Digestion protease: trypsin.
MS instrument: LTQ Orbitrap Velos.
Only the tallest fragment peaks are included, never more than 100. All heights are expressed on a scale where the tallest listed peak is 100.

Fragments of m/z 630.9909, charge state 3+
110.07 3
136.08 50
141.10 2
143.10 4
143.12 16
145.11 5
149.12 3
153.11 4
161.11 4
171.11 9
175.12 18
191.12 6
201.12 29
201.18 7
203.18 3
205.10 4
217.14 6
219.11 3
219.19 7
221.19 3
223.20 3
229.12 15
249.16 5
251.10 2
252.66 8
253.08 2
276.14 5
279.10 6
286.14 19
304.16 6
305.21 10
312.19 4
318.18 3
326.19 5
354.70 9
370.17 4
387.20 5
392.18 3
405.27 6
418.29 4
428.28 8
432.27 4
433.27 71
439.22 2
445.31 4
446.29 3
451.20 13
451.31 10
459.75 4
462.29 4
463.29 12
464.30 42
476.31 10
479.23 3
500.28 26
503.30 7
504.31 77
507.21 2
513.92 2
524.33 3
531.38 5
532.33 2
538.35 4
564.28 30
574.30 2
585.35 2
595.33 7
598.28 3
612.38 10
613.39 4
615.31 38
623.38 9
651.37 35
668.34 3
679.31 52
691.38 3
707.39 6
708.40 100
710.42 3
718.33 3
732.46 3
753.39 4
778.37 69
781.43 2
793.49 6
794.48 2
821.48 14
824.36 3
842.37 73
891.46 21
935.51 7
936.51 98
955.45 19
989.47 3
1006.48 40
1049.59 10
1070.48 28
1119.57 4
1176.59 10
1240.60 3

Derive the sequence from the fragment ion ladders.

Precursor neutral mass is 1889.951 Da (m/z 630.9909, charge state 3+).

y ladder, read from the C-terminal end, beginning with water plus a proton (19.018):
y1 175.12: +156.10 = R
y2 304.16: +129.04 = E
y3 451.20: +147.04 = M(+15.99)
y4 564.28: +113.08 = L/I
y5 679.31: +115.03 = D
y6 842.37: +163.06 = Y
y7 955.45: +113.08 = L/I
y8 1070.48: +115.03 = D
y10 1240.60: +170.12 = perhaps A + V, or G + L/I (order unknown)
Subtract the last y ion from the whole peptide (MH+): 650.36 = a gap of unknown composition

b-ion ladder, read starting at the N-terminus, from a single proton (1.007):
b1 433.27: +432.26 = Q with the terminal +304.21
b2 504.31: +71.04 = A
b3 651.37: +147.06 = F
b4 708.40: +57.03 = G
b5 821.48: +113.08 = L/I
b6 936.51: +115.03 = D
b7 1049.59: +113.08 = L/I

It matches [iTRAQ8plex]-QAFGIDIYDLM[Oxidation]ER, which is 1889.950 Da by calculation. These steps cannot tell L from I.

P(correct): 0.99
Fragment assignments:
136.08 → immonium Y
143.12 → internal GI-28
171.11 → internal GI
175.12 → y1
191.12 → internal AF-28
201.12 → internal ID-28
205.10 → internal FG
219.11 → internal AF
229.12 → internal ID
251.10 → internal YD-28
276.14 → internal AFG
279.10 → internal YD
286.14 → internal GID
304.16 → y2
305.21 → whole tag
318.18 → internal FGI
387.20 → y3-64
392.18 → internal DIY
405.27 → a1
433.27 → b1
451.20 → y3
476.31 → a2
500.28 → y4-64
504.31 → b2
564.28 → y4
615.31 → y5-64
623.38 → a3
651.37 → b3
679.31 → y5
691.38 → b4-17
708.40 → b4
778.37 → y6-64
793.49 → a5
821.48 → b5
824.36 → y6-18
842.37 → y6
891.46 → y7-64
936.51 → b6
955.45 → y7
1006.48 → y8-64
1049.59 → b7
1070.48 → y8
1119.57 → y9-64
1176.59 → y10-64
1240.60 → y10